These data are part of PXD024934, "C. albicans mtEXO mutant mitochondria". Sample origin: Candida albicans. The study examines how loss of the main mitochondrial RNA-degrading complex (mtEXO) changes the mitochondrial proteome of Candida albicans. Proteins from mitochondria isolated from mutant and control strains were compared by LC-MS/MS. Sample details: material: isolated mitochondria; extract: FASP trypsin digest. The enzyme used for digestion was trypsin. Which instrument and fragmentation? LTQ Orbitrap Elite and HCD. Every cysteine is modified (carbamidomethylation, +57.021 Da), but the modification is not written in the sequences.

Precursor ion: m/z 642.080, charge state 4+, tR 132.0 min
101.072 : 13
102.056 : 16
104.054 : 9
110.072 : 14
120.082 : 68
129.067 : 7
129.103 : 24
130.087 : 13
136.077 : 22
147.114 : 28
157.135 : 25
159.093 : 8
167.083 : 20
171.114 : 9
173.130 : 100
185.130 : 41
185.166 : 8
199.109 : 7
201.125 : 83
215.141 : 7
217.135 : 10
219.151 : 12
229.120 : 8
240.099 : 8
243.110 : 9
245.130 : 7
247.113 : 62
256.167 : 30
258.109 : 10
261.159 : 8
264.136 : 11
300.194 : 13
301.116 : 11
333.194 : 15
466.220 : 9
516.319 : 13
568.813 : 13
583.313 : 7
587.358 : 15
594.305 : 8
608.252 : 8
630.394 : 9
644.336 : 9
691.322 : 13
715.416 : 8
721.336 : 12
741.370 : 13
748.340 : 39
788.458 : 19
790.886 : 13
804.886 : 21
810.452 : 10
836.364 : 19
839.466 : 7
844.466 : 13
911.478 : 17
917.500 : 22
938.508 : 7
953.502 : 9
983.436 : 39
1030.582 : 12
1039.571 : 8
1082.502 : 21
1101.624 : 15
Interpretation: DANLKDSIEEHENLIEQAANALK (confidence 0.90)
Theoretical neutral mass: 2564.2718 Da; Protein: Uncharacterized protein (CAALFM_C700350CA, A0A1D8PQJ8); Protein positions: 196-218; Neutral mass: 2564.291 Da; Residues the ladder does not order: D1-N3, L4-S7, I8-E12, A19-L22
Matched peaks: 101.072 imm Q, 102.056 imm E, 110.072 imm H, 129.103 y1-H2O, 130.087 y1-NH3, 147.114 y1, 301.116 b3, 516.319 y5, 587.358 y6, 691.322 b12^2, 715.416 y7, 748.340 b13^2, 804.886 b14^2, 844.466 y8, 911.478 y16^2
Probably co-isolated: SLVFDLCDWK/2 at m/z 641.82, with 201.125 b2, 300.194 b3, 333.194 y2, 608.252 y4, 721.336 y5, 836.364 y6, 983.436 y7, 1082.502 y8